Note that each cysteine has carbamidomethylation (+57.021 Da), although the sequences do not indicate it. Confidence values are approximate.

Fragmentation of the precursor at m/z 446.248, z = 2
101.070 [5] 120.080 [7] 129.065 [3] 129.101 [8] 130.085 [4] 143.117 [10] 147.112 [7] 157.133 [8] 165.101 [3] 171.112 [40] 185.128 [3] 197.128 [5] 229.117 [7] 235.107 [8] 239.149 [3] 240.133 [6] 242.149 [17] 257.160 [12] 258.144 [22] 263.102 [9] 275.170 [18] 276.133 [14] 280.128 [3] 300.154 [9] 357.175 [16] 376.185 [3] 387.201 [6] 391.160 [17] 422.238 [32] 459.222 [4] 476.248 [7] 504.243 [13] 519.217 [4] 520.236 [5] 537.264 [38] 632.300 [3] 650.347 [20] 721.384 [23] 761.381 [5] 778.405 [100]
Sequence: IGAIDFQK 99%
Modified residues: none
Chemical formula: C41H66N10O12
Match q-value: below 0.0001
Taxon: Flavobacterium johnsoniae
Precursor neutral mass: 890.481 Da
Residues whose order the peaks leave open: none
Peak labels: 147.11 = y1 +K; 275.17 = y2 +Q; 422.24 = y3 +F; 537.26 = y4 +D; 650.35 = y5 +I; 721.38 = y6 +A; 778.41 = y7 +G; 171.11 = b2 +IG; 242.15 = b3 +A; 129.10 = y1-H2O; 130.09 = y1-NH3; 257.16 = y2-H2O; 258.14 = y2-NH3; 520.24 = y4-NH3; 761.38 = y7-NH3; 143.12 = a2; 129.07 = int. GA; 157.13 = int. AI-CO; 185.13 = int. AI; 229.12 = int. ID; 235.11 = int. DF-CO; 263.10 = int. DF; 276.13 = int. FQ; 300.15 = int. AID; 357.18 = int. GAID; 376.19 = int. IDF; 391.16 = int. DFQ; 504.24 = int. IDFQ; 101.07 = Imm-Q; 120.08 = Imm-F

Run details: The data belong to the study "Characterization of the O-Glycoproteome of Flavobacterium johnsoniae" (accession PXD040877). Taxon: Flavobacterium johnsoniae UW101. Proteolytic enzyme: trypsin. What were the spectra measured on? Orbitrap Fusion Lumos.